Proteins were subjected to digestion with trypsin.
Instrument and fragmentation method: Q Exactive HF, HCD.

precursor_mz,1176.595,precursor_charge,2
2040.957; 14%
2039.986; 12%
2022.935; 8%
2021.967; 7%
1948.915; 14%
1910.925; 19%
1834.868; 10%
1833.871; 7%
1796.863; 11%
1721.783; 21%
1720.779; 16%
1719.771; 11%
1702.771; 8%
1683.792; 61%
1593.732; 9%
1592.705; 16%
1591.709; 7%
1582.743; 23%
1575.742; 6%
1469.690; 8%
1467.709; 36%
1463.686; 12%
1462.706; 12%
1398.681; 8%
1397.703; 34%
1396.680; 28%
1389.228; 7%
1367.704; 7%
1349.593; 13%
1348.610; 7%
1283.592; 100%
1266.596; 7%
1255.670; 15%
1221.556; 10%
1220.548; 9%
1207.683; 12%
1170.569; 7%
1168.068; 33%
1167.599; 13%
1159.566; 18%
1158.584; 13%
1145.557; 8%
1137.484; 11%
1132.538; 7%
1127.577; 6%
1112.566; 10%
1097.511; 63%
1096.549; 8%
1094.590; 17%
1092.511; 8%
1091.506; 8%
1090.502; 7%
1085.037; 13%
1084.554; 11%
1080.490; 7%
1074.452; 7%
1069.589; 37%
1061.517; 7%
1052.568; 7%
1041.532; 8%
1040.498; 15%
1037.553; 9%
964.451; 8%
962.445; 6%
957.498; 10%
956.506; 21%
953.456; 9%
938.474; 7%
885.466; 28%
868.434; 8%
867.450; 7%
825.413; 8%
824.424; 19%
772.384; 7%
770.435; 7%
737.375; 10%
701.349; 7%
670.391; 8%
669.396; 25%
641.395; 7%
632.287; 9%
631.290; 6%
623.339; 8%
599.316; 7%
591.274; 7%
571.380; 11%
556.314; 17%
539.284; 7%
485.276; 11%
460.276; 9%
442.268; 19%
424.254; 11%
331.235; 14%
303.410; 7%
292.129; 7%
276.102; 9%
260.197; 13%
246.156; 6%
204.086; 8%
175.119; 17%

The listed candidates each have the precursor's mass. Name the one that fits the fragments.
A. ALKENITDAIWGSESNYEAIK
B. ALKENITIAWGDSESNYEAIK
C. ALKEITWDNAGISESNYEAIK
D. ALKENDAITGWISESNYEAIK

A - ALKENITDAIWGSESNYEAIK. Looking at matched b and y ions, we get 26 for A, 18 for B, 13 for C and 16 for D.

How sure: almost certain
Peak assignments:
mz,ion
260.197,y2
331.235,y3
424.254,b4-18
442.268,b4
460.276,y4
485.276,internal LKEN
539.284,b5-17
556.314,b5
623.339,y5
641.395,a6
669.396,b6
737.375,y6
770.435,b7
824.424,y7
867.450,b8-18
868.434,b8-17
885.466,b8
953.456,y8
956.506,b9
1040.498,y9
1052.568,b10-17
1069.589,b10
1080.490,y10-17
1097.511,y10
1132.538,y20-17^2
1167.599,precursor-18^2
1168.068,precursor-17^2
1255.670,b11
1283.592,y11
1396.680,y12
1467.709,y13
1582.743,y14
1683.792,y15
1796.863,y16
1910.925,y17
2021.967,b18
2022.935,y18-17
2039.986,y18